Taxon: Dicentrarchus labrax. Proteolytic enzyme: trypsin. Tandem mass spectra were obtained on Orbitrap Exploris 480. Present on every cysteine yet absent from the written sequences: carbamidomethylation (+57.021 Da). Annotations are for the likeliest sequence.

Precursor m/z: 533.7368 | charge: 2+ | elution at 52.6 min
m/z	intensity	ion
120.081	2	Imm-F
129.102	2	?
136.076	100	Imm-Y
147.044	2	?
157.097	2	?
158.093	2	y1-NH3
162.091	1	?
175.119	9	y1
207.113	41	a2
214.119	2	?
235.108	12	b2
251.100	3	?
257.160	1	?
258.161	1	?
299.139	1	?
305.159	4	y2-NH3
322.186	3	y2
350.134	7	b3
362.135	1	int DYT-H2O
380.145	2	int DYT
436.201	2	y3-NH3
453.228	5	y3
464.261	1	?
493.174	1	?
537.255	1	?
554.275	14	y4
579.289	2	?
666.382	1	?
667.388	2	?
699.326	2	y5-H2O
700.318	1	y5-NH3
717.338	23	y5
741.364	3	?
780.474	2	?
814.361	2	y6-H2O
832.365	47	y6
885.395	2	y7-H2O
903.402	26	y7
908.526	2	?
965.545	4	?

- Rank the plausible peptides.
  YADYTMFR
Conf.: 0.99
Other candidates: none

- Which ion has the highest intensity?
  That peak, m/z 136.076, is Imm-Y: the immonium ion of tyrosine.